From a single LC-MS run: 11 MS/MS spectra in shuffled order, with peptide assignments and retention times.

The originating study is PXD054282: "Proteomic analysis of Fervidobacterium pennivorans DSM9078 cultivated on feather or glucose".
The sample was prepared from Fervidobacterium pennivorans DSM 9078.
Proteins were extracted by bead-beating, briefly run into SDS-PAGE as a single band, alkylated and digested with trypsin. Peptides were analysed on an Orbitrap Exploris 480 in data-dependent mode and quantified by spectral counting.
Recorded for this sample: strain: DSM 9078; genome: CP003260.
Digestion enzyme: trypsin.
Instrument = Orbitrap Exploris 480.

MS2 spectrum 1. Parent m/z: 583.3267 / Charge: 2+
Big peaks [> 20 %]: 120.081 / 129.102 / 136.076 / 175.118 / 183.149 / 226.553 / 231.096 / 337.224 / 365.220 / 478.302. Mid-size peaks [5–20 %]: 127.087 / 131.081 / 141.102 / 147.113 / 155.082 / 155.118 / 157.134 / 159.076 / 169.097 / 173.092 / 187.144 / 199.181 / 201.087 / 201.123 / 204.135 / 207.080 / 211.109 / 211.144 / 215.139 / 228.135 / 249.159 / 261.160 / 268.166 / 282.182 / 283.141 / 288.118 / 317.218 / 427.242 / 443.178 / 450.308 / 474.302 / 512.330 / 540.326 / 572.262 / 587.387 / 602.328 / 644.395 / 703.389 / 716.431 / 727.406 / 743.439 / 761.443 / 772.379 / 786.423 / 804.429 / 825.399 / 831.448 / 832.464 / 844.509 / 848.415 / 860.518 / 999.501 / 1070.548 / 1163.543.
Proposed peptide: TGYSLVEVLGK - 99%
Peak labels:
y1	147.113
y2	204.135
y3	317.218
y6	644.395
y8	844.509
b2	159.076
y1-H2O	129.102
a2	131.081
Y immonium	136.076
Probable co-eluting peptide: RAQAIYTIDELSVLR, 3+, precursor 583.33. Ions: y1 175.118, b4 427.242, y4 474.302, b5 540.326, y5 587.387, b6 703.389, y6 716.431, b7 804.429
Retention time: 74.2 min

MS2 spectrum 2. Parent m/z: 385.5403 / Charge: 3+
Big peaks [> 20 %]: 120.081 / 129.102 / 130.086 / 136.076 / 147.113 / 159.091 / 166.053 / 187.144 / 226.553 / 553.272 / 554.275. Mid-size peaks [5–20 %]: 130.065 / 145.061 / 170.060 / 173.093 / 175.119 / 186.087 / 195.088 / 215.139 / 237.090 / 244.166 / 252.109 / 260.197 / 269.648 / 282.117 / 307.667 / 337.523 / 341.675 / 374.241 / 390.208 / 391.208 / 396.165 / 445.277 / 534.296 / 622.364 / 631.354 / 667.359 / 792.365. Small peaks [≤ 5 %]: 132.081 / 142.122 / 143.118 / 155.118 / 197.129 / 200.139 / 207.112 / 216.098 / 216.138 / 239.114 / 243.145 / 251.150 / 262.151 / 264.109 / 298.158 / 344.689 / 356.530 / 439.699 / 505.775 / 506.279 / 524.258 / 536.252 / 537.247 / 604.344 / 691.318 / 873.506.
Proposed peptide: SGHNKWANIK - 99%
Peak labels:
y1	147.113
y2	260.197
y3	374.241
y4	445.277
y5	631.354
y7	873.506
y8++	505.775
y8+++	337.523
y9++	534.296
y9+++	356.530
b2	145.061
b3	282.117
b4	396.165
b5	524.258
y1-H2O	129.102
y1-NH3	130.086
y5-NH3++	307.667
b3-H2O	264.109
b8-NH3++	439.699
W immonium	159.091
y8++ iso1	506.279
Retention time: 16.2 min

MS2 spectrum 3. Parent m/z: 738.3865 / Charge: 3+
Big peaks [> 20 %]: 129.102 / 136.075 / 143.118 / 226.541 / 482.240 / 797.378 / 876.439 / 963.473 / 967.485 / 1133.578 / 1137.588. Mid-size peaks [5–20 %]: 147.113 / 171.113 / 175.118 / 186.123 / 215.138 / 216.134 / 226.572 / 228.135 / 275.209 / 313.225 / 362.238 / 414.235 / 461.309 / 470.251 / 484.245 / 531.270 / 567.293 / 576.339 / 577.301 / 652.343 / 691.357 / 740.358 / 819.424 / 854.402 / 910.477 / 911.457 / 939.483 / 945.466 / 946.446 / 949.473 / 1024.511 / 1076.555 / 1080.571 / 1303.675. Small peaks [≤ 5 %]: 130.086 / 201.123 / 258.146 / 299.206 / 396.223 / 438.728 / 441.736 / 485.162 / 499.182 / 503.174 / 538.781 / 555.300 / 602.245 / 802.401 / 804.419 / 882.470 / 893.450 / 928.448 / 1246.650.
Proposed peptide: LGKDYYGIGLGISGQDDVSKK - 99%
Peak labels:
y1	147.113
y2	275.209
y3	362.238
y4	461.309
y5	576.339
y6	691.357
y7	819.424
y8	876.439
y8++	438.728
y9	963.473
y9++	482.240
y10	1076.555
y10++	538.781
y11	1133.578
y11++	567.293
y12	1246.650
y13	1303.675
y13++	652.343
b2	171.113
b3	299.206
b4	414.235
b5	577.301
b6	740.358
b7	797.378
b8	910.477
b9	967.485
b9++	484.245
b10	1080.571
b11	1137.588
y1-H2O	129.102
y1-NH3	130.086
y7-NH3	802.401
y9-H2O	945.466
y9-NH3	946.446
b4-H2O	396.223
b8-NH3	893.450
b9-H2O	949.473
a2	143.118
a8	882.470
int GK	186.123
int IS	201.123
int SK	216.134
int GIG	228.135
int GIS	258.146
int DYYG	499.182
Y immonium	136.075
Retention time: 54.8 min

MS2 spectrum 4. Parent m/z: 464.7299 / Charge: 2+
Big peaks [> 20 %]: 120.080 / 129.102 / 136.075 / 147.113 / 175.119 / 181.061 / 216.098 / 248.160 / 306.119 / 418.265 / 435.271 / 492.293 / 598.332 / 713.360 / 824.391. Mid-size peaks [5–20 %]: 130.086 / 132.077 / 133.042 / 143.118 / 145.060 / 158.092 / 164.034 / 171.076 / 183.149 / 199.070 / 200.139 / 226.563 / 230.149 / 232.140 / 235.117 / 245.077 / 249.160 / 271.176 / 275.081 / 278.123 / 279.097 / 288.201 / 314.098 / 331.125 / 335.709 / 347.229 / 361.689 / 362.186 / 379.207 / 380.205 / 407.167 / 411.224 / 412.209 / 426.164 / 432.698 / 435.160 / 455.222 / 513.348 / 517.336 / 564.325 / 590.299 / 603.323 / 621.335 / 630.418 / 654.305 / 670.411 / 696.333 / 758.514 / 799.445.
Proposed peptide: SQDYFIR - 99%
Peak labels:
y1	175.119
y2	288.201
y3	435.271
y4	598.332
y5	713.360
b2	216.098
b3	331.125
y1-NH3	158.092
y2-NH3	271.176
y5-NH3	696.333
y6-NH3	824.391
y6-H2O++	412.209
b2-NH3	199.070
b3-NH3	314.098
int DYF	426.164
F immonium	120.080
Y immonium	136.075
Probable co-eluting peptide: NC[Carbamidomethyl]DEIKLVAVTK, 3+, precursor 463.92. Ions: y1 147.113, y2 248.160, b2 275.081, y3 347.229, y4 418.265, y5 517.336, y6 630.418, y7 758.514
Retention time: 43.6 min

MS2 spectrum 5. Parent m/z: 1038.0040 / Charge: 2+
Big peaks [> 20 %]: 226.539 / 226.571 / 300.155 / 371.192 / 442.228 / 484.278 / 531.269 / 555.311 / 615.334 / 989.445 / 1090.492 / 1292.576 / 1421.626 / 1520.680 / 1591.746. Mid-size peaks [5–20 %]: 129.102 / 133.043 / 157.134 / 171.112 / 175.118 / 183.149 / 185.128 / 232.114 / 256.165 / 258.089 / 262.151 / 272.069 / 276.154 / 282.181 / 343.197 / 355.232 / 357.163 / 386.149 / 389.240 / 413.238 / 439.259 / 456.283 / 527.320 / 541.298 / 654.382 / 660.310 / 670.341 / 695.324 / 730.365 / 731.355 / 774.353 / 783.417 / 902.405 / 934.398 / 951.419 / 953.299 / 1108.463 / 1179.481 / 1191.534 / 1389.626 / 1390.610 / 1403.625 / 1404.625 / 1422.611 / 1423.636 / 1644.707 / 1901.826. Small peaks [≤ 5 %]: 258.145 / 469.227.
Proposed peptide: ADIAIAVETTTSGDDPELEK - 99%
Peak labels:
y2	276.154
y3	389.240
y5	615.334
y6	730.365
y8	902.405
y9	989.445
y10	1090.492
y11	1191.534
y12	1292.576
y13	1421.626
y14	1520.680
y15	1591.746
b3	300.155
b4	371.192
b5	484.278
b6	555.311
b7	654.382
b8	783.417
y1-H2O	129.102
y2-H2O	258.145
y13-H2O	1403.625
y13-NH3	1404.625
a4	343.197
a5	456.283
a6	527.320
int IA-CO	157.134
int AV	171.112
int IA	185.128
int AIA	256.165
int AIAV	355.232
int DIAI	413.238
int PELE	469.227
Retention time: 68.9 min

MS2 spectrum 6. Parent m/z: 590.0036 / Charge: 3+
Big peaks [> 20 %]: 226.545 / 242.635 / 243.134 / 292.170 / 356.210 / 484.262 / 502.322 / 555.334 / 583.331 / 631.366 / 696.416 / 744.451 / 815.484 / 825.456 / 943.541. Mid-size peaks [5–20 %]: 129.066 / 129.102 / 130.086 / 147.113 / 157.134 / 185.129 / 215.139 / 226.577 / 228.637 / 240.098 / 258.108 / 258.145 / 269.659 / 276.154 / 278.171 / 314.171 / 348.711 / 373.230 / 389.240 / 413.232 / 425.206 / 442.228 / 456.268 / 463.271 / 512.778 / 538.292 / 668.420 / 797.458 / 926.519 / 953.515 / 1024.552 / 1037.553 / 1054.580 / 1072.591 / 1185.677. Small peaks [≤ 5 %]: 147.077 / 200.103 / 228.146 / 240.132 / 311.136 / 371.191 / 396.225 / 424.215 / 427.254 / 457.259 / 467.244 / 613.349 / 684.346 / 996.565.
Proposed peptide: RAQQVLEQAIELLEK - 99%
Peak labels:
y1	147.113
y2	276.154
y3	389.240
y4	502.322
y5	631.366
y6	744.451
y7	815.484
y8	943.541
y9	1072.591
y10	1185.677
b2	228.146
b4	484.262
b4++	242.635
b5	583.331
b5++	292.170
b6	696.416
b6++	348.711
b7	825.456
b7++	413.232
b8	953.515
b9	1024.552
b9++	512.778
y1-H2O	129.102
y1-NH3	130.086
y2-H2O	258.145
y5-H2O	613.349
y8-NH3	926.519
y8-H2O++	463.271
y9-H2O	1054.580
a4	456.268
a5	555.334
a6	668.420
a7	797.458
int AI-CO	157.134
int AI	185.129
int AQ	200.103
int LE-CO	215.139
int EQ-H2O	240.098
int LE	243.134
int EQ	258.108
int AIE	314.171
int LEQ	371.191
int AIEL	427.254
int LEQA	442.228
Retention time: 89.2 min

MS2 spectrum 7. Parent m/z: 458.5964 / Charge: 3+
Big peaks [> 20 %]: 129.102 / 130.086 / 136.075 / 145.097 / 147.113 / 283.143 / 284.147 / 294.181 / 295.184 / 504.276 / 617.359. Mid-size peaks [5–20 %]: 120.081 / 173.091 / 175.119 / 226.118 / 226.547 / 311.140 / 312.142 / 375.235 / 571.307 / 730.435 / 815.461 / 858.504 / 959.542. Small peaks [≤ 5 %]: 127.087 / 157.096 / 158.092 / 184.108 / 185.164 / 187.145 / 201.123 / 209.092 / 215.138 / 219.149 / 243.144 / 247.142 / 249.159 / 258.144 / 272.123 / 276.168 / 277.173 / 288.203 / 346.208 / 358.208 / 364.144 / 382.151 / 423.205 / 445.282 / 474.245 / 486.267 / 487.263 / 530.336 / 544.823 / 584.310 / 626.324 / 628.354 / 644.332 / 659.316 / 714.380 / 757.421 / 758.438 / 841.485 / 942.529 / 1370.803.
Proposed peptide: TANKTQILESLR - 99%
Peak labels:
y1	175.119
y2	288.203
y3	375.235
y4	504.276
y5	617.359
y6	730.435
y7	858.504
y8	959.542
b2	173.091
b6	644.332
b7	757.421
y1-NH3	158.092
y3-NH3	358.208
y4-H2O	486.267
y7-NH3	841.485
y8-NH3	942.529
y11-NH3++	628.354
b6-H2O	626.324
a2	145.097
Retention time: 39.7 min

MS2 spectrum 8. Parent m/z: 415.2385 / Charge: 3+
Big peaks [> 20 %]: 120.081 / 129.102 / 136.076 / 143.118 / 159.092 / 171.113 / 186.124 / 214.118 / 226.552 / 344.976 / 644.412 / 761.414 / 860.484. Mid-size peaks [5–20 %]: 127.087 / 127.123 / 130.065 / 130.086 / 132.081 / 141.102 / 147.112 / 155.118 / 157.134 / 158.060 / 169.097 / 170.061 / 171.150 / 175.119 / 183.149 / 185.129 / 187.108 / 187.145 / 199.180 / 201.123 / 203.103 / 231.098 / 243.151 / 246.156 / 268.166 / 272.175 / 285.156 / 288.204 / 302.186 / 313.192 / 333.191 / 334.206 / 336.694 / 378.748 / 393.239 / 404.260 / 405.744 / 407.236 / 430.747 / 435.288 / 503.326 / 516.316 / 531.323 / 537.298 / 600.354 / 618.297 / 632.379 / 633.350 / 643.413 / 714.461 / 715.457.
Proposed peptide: AVNVVEEVTRK - 99%
Peak labels:
y1	147.112
y3	404.260
y4	503.326
y5	632.379
y6	761.414
y7	860.484
y7++	430.747
y9++	537.298
b2	171.113
b3	285.156
y1-H2O	129.102
y1-NH3	130.086
a2	143.118
Retention time: 37.6 min

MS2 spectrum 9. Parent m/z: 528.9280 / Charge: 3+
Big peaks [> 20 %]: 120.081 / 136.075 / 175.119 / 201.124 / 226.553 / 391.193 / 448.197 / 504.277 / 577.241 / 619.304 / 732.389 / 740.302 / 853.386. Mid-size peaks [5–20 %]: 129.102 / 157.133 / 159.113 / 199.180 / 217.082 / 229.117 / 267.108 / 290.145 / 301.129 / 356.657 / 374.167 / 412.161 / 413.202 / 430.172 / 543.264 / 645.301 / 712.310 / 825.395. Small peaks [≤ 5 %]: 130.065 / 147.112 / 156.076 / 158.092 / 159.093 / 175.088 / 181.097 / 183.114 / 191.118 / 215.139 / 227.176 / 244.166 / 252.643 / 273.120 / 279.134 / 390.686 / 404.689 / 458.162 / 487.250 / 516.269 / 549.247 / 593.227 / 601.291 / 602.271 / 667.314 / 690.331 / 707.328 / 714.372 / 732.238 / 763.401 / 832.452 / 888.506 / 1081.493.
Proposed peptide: FYHEYILDITDR - 99%
Peak labels:
y1	175.119
y2	290.145
y3	391.193
y4	504.277
y4++	252.643
y5	619.304
y6	732.389
b3	448.197
b4	577.241
b5	740.302
b6	853.386
b8	1081.493
y1-NH3	158.092
y2-NH3	273.120
y3-NH3	374.167
y4-NH3	487.250
y5-H2O	601.291
y5-NH3	602.271
y6-H2O	714.372
a4	549.247
a5	712.310
a6	825.395
int IL-CO	199.180
int LD-CO	201.124
int IT	215.139
int TD	217.082
int IL	227.176
int LD	229.117
int HE	267.108
int YH	301.129
int YHE-H2O	412.161
int YHE	430.172
F immonium	120.081
Y immonium	136.075
Retention time: 69.7 min

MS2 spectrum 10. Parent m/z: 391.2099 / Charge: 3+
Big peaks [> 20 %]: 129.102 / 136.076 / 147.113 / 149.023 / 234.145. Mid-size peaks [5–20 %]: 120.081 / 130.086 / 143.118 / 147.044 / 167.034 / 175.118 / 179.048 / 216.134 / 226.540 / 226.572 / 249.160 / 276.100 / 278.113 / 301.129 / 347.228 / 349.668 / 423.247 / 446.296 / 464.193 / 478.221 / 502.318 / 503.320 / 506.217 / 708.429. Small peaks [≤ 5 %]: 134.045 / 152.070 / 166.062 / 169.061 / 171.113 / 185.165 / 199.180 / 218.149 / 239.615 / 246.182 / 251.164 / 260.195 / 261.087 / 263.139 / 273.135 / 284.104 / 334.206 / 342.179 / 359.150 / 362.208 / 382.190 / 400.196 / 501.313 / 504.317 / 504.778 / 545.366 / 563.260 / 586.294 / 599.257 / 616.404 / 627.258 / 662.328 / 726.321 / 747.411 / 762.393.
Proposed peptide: YYHYVVLSK - 99%
Peak labels:
y1	147.113
y2	234.145
y3	347.228
y4	446.296
y5	545.366
y6	708.429
y7++	423.247
y8++	504.778
b3	464.193
b4	627.258
b5	726.321
y1-H2O	129.102
y1-NH3	130.086
y2-H2O	216.134
a4	599.257
int YVV	362.208
int HYV	400.196
int YHYV	563.260
Y immonium	136.076
Retention time: 37.5 min

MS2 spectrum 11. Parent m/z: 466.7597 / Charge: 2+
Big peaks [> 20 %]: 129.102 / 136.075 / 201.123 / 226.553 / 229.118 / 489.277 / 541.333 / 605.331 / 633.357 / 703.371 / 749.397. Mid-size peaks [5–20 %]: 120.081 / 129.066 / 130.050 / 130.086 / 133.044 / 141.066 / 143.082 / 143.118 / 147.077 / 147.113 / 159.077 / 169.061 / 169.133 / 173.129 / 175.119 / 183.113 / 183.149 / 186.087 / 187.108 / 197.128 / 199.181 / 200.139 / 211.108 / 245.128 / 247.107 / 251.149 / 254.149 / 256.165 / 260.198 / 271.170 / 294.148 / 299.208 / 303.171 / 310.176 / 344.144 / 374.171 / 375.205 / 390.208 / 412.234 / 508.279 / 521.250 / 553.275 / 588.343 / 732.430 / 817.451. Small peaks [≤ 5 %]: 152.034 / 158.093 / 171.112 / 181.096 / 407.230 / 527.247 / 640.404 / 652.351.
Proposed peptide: EVVPTLM[Oxidation]K - 99%
Peak labels:
y1	147.113
y2	294.148
y3	407.230
y4	508.279
y5	605.331
y5++	303.171
b2	229.118
y1-H2O	129.102
y1-NH3	130.086
y3-NH3	390.208
y5-CH4SO	541.333
y5-CH4SO++	271.170
y6-CH4SO	640.404
b2-H2O	211.108
b3-H2O	310.176
a2	201.123
Probable co-eluting peptide: DLDVVTNR, 2+, precursor 466.25. Ions: y1 175.119, b3 344.144, y4 489.277, y5 588.343, y6 703.371
Retention time: 37.4 min